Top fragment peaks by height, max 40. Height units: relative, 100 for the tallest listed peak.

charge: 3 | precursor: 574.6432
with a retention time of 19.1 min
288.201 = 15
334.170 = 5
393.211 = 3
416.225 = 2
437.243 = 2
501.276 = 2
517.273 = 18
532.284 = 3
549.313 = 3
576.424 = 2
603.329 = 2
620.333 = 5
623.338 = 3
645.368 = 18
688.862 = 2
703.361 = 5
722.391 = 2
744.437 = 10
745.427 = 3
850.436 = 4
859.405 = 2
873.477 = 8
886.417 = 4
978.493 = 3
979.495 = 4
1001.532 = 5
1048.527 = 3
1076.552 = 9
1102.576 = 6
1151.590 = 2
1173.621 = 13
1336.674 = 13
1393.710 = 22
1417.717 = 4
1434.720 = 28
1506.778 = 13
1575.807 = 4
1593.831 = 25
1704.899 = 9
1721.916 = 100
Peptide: KSLGYATQEVKGGDLR (confidence 99%)
Modified residues: none | Monoisotopic mass: 1720.9108 Da | Error: -1.8 ppm | Share of listed intensity explained: 86% | Source protein: SusC-like TonB-dependent receptor (Fjoh_0403, A5FMY7) | Residues: 117-132 | Neutral mass: 1720.908 Da | Order taken from the database: G12-D14, L15-R16
Marked peaks: 1721.916 prec, 1434.720 b14, 1593.831 y15, 1393.710 y13, 645.368 y6, 517.273 y5, 288.201 y2, 1336.674 y12, 1173.621 y11, 1506.778 y14, 744.437 y7, 873.477 y8, 1102.576 y10, 1001.532 y9, 620.333 b6, 1417.717 b14-NH3, 979.495 b9 M+1, 1575.807 y15-H2O, 978.493 b9, 532.284 b5-NH3, 549.313 b5, 623.338 b12-NH3^2+, 603.329 b11^2+, 416.225 b8-H2O^2+, 501.276 y9^2+, 437.243 y8^2+

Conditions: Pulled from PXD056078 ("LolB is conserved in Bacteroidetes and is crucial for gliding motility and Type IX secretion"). The biological source of the sample is Flavobacterium johnsoniae. The enzyme used for digestion was trypsin. Acquired on timsTOF Pro.